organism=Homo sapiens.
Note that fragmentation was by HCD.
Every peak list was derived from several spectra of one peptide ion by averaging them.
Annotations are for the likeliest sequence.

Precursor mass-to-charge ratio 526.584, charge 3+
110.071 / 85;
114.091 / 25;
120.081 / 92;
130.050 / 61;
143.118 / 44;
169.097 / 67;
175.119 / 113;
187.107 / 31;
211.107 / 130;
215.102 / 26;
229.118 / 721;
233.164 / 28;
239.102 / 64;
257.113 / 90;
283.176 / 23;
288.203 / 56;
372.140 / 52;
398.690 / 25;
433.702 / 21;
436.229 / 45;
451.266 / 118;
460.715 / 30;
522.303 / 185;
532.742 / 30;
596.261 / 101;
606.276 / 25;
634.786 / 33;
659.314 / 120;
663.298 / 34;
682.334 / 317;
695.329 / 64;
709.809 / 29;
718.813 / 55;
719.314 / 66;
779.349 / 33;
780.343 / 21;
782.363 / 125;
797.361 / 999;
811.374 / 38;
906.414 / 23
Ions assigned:
- 110.071: immonium H
- 175.119: y1
- 187.107: int(DV-CO)
- 215.102: int(DV)
- 288.203: y2
- 451.266: y3
- 522.303: y4
- 779.349: y6-H2O
- 780.343: y6-H2O 13C
- 797.361: y6
Suggested sequence: LSHTQDVDC[Carbamidomethyl]AYLR
Certainty: confident
Runners-up: none found
Modified residues: carbamidomethylation on C9; Molecular formula: C66H104N20O23S; Bonds covered: 5 of 12; Stretches of unproven order: L1-V7, D8-C9